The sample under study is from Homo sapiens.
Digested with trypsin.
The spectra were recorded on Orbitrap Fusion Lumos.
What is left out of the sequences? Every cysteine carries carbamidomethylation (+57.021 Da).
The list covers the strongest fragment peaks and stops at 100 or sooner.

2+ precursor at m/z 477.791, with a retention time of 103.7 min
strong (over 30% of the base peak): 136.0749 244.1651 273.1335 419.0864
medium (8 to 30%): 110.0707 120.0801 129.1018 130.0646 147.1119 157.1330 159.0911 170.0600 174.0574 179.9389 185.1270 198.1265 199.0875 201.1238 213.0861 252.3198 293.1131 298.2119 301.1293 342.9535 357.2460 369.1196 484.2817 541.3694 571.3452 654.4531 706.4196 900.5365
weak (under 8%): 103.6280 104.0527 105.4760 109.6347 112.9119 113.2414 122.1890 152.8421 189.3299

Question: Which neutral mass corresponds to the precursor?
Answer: It is 953.567 Da, since (m/z − 1.00728) × 2 gives that value.

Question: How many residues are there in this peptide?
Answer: The peptide is 8 residues long.

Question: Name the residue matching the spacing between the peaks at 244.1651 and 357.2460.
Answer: The spacing of 113.0809 matches leucine or isoleucine (L/I), whose residue mass is 113.0841.

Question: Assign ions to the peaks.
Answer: 129.1018 y1-H2O, 147.1119 y1, 159.0911 imm. W, 244.1651 y2, 273.1335 a2, 298.2119 internal IAL, 301.1293 b2, 357.2460 y3, 541.3694 y5, 654.4531 y6

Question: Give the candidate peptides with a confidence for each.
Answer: NWIALIPK
ID confidence: almost certain, 99%
Also possible: none

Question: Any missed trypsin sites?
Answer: No missed cleavages.

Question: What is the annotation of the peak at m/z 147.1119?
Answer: Peak at m/z 147.1119, assigned y1: the last residue (K), charge 1+.

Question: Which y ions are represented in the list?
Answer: y1, y2, y3, y5 and y6.

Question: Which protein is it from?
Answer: RING finger protein 150 (RNF150, Q9ULK6), residues 116 to 123.